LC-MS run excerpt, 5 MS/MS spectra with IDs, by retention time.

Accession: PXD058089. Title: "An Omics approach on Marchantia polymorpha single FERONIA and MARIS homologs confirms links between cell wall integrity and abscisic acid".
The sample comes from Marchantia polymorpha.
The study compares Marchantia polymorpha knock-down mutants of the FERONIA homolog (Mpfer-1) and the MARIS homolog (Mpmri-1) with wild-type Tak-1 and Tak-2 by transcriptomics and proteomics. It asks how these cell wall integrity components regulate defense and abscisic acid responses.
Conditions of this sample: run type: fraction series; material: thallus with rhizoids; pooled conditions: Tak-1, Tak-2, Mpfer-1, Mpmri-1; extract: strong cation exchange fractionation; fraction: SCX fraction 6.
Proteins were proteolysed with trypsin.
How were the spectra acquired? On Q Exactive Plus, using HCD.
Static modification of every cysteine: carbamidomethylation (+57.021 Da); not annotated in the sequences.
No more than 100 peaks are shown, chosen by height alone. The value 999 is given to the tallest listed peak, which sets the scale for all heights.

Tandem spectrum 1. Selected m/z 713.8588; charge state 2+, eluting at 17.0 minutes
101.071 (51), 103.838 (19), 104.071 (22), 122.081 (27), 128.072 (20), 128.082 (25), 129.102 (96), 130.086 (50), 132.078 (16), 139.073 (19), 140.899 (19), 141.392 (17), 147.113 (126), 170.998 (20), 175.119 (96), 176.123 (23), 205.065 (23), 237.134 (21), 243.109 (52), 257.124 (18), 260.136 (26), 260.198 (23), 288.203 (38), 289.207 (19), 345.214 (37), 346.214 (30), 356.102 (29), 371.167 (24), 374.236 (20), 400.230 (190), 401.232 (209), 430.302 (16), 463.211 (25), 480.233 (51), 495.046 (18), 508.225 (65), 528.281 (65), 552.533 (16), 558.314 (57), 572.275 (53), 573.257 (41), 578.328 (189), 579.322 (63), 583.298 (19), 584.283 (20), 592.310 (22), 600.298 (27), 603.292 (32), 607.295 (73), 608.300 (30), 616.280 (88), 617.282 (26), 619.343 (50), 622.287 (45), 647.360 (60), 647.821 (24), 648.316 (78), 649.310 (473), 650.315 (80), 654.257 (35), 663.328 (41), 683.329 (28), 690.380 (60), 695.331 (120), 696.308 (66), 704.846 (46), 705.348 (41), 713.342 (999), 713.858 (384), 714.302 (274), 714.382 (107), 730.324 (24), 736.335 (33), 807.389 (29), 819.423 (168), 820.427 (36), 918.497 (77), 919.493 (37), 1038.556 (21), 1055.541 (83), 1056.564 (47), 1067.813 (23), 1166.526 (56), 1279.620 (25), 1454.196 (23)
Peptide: GGQQHVEAGSTGGIK with an M+1 precursor
Confidence: 0.99
Elemental formula: C58H96N20O22
Ion assignments:
101.071	imm Q
129.102	y(1)-H2O
130.086	y(1)-NH3
147.113	y(1)
243.109	b(3)
260.198	y(2)
371.167	b(4)
374.236	y(4)
480.233	a(5)
508.225	b(5)
528.281	y(11)²⁺
583.298	y(12)-H2O²⁺
592.310	y(12)²⁺
607.295	b(6)
608.300	b(6) isotope
619.343	y(7)
647.821	y(13)-NH3²⁺
690.380	y(8)
704.846	precursor-NH3²⁺
705.348	precursor-NH3²⁺ isotope
736.335	b(7)
807.389	b(8)
819.423	y(9)
820.427	y(9) isotope
918.497	y(10)
919.493	y(10) isotope
1055.541	y(11)
1166.526	b(13)
1279.620	b(14)

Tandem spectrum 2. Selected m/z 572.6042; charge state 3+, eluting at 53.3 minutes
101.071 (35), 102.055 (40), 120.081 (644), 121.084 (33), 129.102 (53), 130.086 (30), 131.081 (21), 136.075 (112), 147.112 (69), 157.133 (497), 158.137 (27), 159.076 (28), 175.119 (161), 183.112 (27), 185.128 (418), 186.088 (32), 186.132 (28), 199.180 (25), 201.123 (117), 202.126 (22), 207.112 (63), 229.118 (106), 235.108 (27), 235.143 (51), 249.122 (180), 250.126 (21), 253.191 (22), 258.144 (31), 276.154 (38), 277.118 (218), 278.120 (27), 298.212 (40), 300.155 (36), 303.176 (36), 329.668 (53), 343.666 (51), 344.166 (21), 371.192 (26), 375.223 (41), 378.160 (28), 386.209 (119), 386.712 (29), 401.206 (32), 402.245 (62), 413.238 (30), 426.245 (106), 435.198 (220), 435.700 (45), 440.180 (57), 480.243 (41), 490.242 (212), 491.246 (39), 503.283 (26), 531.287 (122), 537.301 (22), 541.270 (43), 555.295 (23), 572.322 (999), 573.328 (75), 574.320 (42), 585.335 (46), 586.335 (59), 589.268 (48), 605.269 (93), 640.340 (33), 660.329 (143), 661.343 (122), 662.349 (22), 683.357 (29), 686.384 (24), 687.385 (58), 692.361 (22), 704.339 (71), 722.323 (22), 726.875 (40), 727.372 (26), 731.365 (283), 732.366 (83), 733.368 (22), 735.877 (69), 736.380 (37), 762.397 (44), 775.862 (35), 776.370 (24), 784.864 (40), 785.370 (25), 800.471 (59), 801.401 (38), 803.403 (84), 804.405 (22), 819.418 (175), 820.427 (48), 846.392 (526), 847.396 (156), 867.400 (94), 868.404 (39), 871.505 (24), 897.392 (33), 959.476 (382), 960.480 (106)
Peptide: FSERS[+79.9663]PLGTSAQVEK
Confidence: 0.98
Elemental formula: C70H115N20O28P
Source protein: Uncharacterized protein (AXG93_3102s1480, A0A176W9S1)
Protein's organism: Marchantia polymorpha
Ion assignments:
101.071	imm Q
102.055	imm E
120.081	imm F
121.084	imm F isotope
129.102	y(1)-H2O
130.086	y(1)-NH3
147.112	y(1)
207.112	a(2)
235.108	b(2)
258.144	y(2)-H2O
276.154	y(2)
343.666	b(6)-H3PO4²⁺
344.166	b(6)-H3PO4²⁺ isotope
375.223	y(3)
401.206	y(8)-H2O²⁺
503.283	y(4)
574.320	y(5)
589.268	b(5)-H3PO4
661.343	y(6)
662.349	y(6) isotope
692.361	y(13)-H3PO4²⁺
735.877	y(14)-H3PO4²⁺
736.380	y(14)-H3PO4²⁺ isotope
762.397	y(7)
775.862	y(14)-H2O²⁺
776.370	y(14)-H2O²⁺ isotope
784.864	y(14)²⁺
785.370	y(14)²⁺ isotope
801.401	y(8)-H2O
819.418	y(8)
820.427	y(8) isotope
897.392	b(7)

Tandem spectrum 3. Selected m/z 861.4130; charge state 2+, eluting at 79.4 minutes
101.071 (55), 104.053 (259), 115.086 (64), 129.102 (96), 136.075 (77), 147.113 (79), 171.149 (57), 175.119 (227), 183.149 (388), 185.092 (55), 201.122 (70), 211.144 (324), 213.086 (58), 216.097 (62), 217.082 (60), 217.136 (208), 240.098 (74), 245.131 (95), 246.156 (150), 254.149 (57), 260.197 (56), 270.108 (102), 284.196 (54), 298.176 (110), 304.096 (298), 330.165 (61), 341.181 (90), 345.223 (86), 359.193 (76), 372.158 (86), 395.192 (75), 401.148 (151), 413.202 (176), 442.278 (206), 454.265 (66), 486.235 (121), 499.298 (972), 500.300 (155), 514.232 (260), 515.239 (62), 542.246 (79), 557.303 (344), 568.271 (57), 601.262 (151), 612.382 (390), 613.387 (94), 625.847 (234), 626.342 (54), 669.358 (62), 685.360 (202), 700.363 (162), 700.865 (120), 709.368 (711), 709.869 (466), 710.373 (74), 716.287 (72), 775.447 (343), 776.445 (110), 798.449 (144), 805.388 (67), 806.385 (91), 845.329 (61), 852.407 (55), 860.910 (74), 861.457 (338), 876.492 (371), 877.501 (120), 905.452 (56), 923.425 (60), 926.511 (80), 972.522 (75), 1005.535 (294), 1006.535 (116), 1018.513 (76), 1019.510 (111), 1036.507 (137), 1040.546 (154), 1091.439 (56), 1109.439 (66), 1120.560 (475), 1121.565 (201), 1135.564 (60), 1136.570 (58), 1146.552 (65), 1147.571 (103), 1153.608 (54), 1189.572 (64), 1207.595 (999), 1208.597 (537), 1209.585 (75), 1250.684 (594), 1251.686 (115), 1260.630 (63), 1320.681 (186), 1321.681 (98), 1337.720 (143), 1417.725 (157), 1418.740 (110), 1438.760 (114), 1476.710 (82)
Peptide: MGDPLSDETYIGPVAR with an M+1 precursor
Confidence: 0.99
Elemental formula: C74H117N19O26S
Source protein: Aldehyde dehydrogenase domain-containing protein (AXG93_3217s1330, A0A176VWI3)
Protein's organism: Marchantia polymorpha
Ion assignments:
104.053	imm M
136.075	imm Y
175.119	y(1)
183.149	internal PL-CO
185.092	internal DP-CO
201.122	internal LS
211.144	internal PL
213.086	internal DP
246.156	y(2)
254.149	internal GPV
270.108	internal GDP
298.176	internal PLS
304.096	b(3)
345.223	y(3)
401.148	b(4)
413.202	internal DPLS
442.278	y(4)
486.235	a(5)
499.298	y(5)
500.300	y(5) isotope
514.232	b(5)
515.239	b(5) isotope
542.246	internal PLSDE
601.262	b(6)
612.382	y(6)
613.387	y(6) isotope
700.363	y(13)-H2O²⁺
700.865	y(13)-H2O²⁺ isotope
709.368	y(13)²⁺
709.869	y(13)²⁺ isotope
710.373	y(13)²⁺ 2nd isotope
716.287	b(7)
775.447	y(7)
776.445	y(7) isotope
845.329	b(8)
860.910	precursor²⁺
876.492	y(8)
877.501	y(8) isotope
1005.535	y(9)
1006.535	y(9) isotope
1091.439	b(10)-H2O
1109.439	b(10)
1120.560	y(10)
1121.565	y(10) isotope
1189.572	y(11)-H2O
1207.595	y(11)
1208.597	y(11) isotope
1320.681	y(12)
1321.681	y(12) isotope
1417.725	y(13)
1418.740	y(13) isotope

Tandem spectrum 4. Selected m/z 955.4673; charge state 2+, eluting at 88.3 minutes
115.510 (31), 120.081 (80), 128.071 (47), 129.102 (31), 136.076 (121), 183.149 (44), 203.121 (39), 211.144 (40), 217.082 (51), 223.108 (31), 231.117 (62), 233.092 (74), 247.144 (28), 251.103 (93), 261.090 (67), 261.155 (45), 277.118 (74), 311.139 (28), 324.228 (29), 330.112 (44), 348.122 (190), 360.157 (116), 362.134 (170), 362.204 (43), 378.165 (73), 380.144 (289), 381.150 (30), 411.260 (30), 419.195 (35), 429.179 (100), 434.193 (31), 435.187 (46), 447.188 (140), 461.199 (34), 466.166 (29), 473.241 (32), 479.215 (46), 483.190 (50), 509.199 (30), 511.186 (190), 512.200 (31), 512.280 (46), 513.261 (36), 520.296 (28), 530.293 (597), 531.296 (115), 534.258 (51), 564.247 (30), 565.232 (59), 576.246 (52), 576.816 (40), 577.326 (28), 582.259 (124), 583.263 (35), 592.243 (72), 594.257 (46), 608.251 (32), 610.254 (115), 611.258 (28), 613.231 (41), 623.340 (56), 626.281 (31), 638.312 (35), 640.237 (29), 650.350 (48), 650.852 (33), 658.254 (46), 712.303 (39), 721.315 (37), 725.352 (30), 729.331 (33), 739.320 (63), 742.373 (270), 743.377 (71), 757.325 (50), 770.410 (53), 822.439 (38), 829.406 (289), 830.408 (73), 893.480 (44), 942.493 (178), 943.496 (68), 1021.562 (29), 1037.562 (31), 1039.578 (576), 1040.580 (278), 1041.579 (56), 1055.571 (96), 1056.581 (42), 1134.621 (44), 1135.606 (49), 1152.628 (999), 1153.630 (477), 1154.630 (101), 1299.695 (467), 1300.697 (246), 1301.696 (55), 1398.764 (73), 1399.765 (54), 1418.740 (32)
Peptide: YSEMVFPILSPDPATNK with an M+1 precursor
Confidence: 0.90
Elemental formula: C87H133N19O27S
Source protein: Cytochrome f (petA, P06246)
Protein's organism: Marchantia polymorpha
Ion assignments:
120.081	imm F
129.102	y(1)-H2O
136.076	imm Y
183.149	internal PI-CO
203.121	internal MV-CO
211.144	internal PI
217.082	internal SE
223.108	a(2)
231.117	internal MV
233.092	b(2)-H2O
247.144	internal VF
251.103	b(2)
261.090	internal EM
261.155	y(2)
324.228	internal PIL
330.112	internal SEM-H2O
348.122	internal SEM
360.157	internal EMV
362.134	b(3)-H2O
362.204	y(3)
380.144	b(3)
381.150	b(3) isotope
411.260	internal PILS
447.188	internal SEMV
483.190	a(4)
511.186	b(4)
512.280	y(5)-H2O
530.293	y(5)
531.296	y(5) isotope
576.816	y(11)²⁺
582.259	a(5)
583.263	a(5) isotope
592.243	b(5)-H2O
610.254	b(5)
611.258	b(5) isotope
623.340	internal PILSPD
650.350	y(12)²⁺
650.852	y(12)²⁺ isotope
725.352	y(7)-NH3
729.331	a(6)
742.373	y(7)
743.377	y(7) isotope
757.325	b(6)
829.406	y(8)
830.408	y(8) isotope
942.493	y(9)
943.496	y(9) isotope
1037.562	y(10)-H2O
1055.571	y(10)
1056.581	y(10) isotope
1134.621	y(11)-H2O
1135.606	y(11)-NH3
1152.628	y(11)
1153.630	y(11) isotope
1154.630	y(11) 2nd isotope
1299.695	y(12)
1300.697	y(12) isotope
1301.696	y(12) 2nd isotope
1398.764	y(13)
1399.765	y(13) isotope

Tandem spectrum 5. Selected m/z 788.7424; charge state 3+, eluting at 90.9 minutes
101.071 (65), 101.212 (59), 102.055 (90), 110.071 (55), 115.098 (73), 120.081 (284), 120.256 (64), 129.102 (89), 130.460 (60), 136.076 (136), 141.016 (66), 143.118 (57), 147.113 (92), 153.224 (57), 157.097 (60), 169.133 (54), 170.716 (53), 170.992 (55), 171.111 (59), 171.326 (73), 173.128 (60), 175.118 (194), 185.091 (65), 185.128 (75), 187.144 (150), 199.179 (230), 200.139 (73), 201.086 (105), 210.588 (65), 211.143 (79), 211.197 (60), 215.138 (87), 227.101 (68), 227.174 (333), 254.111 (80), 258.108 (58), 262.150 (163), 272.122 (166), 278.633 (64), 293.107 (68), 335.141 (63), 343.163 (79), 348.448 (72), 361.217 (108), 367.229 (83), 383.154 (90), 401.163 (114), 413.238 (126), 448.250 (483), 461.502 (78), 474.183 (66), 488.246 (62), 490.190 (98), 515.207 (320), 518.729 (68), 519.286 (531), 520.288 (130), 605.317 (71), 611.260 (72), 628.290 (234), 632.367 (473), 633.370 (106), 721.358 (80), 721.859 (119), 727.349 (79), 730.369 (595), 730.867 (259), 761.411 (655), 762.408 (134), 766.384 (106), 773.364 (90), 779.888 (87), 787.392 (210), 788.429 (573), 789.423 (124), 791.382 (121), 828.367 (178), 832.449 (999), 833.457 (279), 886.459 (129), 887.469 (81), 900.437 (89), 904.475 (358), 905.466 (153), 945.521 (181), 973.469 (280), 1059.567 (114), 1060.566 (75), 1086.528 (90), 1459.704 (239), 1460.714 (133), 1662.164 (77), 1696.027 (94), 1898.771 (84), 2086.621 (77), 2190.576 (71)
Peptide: ILADFSSAVPSSENLAELASVSR with an M+1 precursor
Confidence: 0.99
Elemental formula: C102H167N27O37
Ion assignments:
102.055	imm E
120.081	imm F
143.118	internal AV-CO
157.097	internal PS-CO
171.111	internal AV
175.118	y(1)
185.091	internal PS
185.128	internal LA
199.179	a(2)
201.086	internal AE
227.174	b(2)
254.111	internal PSS-H2O
262.150	y(2)
272.122	internal PSS
361.217	y(3)
401.163	internal PSSE
413.238	b(4)
448.250	y(4)
515.207	internal PSSEN
519.286	y(5)
520.288	y(5) isotope
628.290	internal PSSENL
632.367	y(6)
633.370	y(6) isotope
721.358	y(14)-H2O²⁺
721.859	y(14)-NH3²⁺
730.369	y(14)²⁺
730.867	y(14)²⁺ isotope
761.411	y(7)
762.408	y(7) isotope
832.449	y(8)
833.457	y(8) isotope
886.459	b(9)-H2O
887.469	b(9)-H2O isotope
904.475	b(9)
1059.567	y(10)
1060.566	y(10) isotope